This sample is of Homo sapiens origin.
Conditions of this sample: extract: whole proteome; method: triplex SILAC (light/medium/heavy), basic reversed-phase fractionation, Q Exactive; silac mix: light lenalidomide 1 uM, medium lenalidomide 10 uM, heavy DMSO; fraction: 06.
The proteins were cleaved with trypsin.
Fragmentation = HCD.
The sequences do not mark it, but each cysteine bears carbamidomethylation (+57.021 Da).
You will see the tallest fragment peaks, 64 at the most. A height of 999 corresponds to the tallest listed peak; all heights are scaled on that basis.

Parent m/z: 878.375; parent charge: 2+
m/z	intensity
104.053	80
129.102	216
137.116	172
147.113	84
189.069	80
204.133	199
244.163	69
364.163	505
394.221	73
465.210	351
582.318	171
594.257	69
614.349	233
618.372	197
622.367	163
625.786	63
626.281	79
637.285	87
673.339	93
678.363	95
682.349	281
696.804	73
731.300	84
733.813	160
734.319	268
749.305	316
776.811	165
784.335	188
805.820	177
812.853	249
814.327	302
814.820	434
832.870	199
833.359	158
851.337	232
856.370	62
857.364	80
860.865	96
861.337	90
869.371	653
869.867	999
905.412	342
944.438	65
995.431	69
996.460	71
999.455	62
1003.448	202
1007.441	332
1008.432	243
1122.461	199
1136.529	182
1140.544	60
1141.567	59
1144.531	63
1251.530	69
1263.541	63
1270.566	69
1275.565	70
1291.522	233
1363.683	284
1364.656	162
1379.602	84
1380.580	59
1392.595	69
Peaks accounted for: immonium M (104.053), y1-H2O (129.102), y1 (147.113), b2 (189.069), y2 (204.133), y3 (364.163), y4 (465.210), y5 (594.257), y10++ (625.786), b12++ (696.804), b7-H2O (731.300), y12++ (733.813), y12++ iso1 (734.319), b7 (749.305), b13++ (776.811), y13++ (784.335), y14++ (812.853), y7 (851.337), prec-H2O++ (869.371), prec-NH3++ (869.867), b8 (905.412), y8 (1007.441), y9 (1122.461), a11 (1263.541), b11 (1291.522), y11 (1379.602), b12 (1392.595)
Suggested sequence: MGTSEKDRPCETCGK (prob. 0.99)
Explained intensity: 56%
Bonds covered: 13 of 14
Source protein: DNA-directed RNA polymerase III subunit RPC1 (POLR3A, O14802)
Taxon: Homo sapiens